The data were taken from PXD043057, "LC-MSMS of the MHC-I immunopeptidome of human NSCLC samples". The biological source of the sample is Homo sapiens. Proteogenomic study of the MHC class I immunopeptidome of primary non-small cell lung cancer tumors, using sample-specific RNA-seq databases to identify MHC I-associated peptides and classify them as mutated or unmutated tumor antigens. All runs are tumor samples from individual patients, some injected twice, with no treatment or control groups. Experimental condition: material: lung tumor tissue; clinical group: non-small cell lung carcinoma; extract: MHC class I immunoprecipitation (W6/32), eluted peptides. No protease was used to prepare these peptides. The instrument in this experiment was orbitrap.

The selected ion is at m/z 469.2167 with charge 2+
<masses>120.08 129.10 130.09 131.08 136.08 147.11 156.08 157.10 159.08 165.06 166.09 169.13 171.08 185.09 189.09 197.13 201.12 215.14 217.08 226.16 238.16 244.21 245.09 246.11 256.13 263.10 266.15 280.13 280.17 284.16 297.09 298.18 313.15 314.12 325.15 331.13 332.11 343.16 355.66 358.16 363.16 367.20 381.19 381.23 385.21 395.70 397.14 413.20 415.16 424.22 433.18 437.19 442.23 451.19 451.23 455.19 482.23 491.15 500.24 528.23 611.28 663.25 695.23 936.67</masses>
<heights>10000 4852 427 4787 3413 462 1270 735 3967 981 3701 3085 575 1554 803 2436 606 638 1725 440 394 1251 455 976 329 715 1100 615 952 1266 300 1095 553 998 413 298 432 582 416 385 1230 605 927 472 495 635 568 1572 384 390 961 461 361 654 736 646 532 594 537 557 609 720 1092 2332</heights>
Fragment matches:
y1 +F 166.09
y2 +N 280.13
b2 +SA 159.08
b3 +S 246.11
b4 +P 343.16
b5 +V 442.23
y2-NH3 263.10
b4-H2O 325.15
b5-H2O 424.22
a2 131.08
internal ASP 256.13
internal SPV-H2O 266.15
internal PVT-H2O 280.17
internal SPV 284.16
internal PVT 298.18
internal TDN 331.13
internal SPVT 385.21
internal PVTD 413.20
imm(F) 120.08
Peptide call: SASPVTDNF (99%)
Chemical formula: C40H60N10O16 | Monoisotopic mass: 936.4189 Da | Precursor mass error: -0.0 ppm | Explained intensity: 43% | Protein: Kinesin-like protein KIF26B (KIF26B, Q2KJY2) | Neutral mass: 936.419 Da